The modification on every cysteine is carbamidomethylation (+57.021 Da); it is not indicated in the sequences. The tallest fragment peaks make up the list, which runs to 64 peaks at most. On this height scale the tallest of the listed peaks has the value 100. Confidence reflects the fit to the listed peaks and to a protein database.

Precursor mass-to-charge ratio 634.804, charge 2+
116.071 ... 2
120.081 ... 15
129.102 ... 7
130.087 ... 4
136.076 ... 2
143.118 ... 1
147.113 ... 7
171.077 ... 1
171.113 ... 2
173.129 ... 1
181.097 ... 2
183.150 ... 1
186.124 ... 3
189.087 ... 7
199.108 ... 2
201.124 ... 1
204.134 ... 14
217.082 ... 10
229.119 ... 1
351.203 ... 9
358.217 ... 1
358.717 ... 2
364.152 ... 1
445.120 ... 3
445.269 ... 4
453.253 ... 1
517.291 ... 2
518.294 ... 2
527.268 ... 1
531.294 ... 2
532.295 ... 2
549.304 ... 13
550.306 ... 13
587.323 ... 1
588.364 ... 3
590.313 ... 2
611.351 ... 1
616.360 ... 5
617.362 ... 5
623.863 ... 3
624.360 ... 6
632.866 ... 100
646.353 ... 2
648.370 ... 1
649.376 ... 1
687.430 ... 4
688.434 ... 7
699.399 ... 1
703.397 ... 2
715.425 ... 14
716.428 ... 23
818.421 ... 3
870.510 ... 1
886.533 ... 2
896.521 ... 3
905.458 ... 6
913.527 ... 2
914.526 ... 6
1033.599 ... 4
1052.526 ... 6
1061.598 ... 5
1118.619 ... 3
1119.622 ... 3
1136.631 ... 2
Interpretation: SEFSDLEQSVK (confidence 99%)
Mods: none; Molecular formula: C54H85N13O22; Calculated monoisotopic mass: 1267.5932 Da; Matched intensity: 19%; Stretches of unproven order: S1-E2, E7-V10
Fragment assignments: 120.081 Imm-F, 129.102 y1-H2O, 130.087 y1-NH3, 147.113 y1, 189.087 a2, 217.082 b2, 364.152 b3, 590.313 y5, 703.397 y6, 818.421 y7, 905.458 y8, 1052.526 y9

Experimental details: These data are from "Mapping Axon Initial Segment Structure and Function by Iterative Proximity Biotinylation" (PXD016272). The sample was taken from Rattus norvegicus. The study maps the proteome of the neuronal axon initial segment by proximity biotinylation in cultured rat hippocampal neurons. BirA* was fused to NF186, Ndel1 or Trim46 to target membrane, cytosolic and microtubule compartments, with a non-targeted mutant (NF186 lacking FIGQY) or a reversed fusion orientation as comparison. Biotinylated proteins were captured on streptavidin and quantified by spectral counts. Protein digestion was performed with trypsin. Method used for fragmentation: HCD.